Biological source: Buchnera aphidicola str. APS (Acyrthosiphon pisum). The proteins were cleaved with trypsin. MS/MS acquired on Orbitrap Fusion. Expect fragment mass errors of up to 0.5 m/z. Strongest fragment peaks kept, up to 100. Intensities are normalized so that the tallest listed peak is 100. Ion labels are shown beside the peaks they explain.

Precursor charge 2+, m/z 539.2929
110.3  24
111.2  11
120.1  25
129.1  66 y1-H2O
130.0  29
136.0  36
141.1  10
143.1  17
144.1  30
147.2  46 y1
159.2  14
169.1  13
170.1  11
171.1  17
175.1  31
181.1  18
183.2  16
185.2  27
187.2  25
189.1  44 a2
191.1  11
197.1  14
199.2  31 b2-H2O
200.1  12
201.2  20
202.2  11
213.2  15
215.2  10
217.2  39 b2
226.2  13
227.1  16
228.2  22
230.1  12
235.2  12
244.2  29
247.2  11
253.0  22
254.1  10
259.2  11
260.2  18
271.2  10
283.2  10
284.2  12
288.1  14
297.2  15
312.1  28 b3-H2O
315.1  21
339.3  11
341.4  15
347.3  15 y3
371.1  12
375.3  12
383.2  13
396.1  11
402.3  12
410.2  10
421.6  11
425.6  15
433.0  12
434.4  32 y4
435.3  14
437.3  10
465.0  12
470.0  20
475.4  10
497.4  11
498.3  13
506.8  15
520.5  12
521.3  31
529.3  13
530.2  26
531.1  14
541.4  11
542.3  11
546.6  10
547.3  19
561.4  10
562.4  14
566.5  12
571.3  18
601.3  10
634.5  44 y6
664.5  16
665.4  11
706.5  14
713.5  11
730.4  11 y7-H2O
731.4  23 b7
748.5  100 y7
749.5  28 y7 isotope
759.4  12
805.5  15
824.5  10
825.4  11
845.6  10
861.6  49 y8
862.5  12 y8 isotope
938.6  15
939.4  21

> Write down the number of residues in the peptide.
Its length is 10 residues.

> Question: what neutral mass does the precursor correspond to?
The calculation (m/z − 1.00728) × 2 returns 1076.571 Da.

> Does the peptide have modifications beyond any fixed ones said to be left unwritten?
Modifications to report: none.

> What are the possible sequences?
DTINSISSIK
Assignment confidence: secure

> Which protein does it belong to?
Uridylate kinase (pyrH, P57327), residues 93 to 102.

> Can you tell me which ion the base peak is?
The peak at m/z 748.5 comes from y7, that is, the last 7 residues (NSISSIK), charge 1+.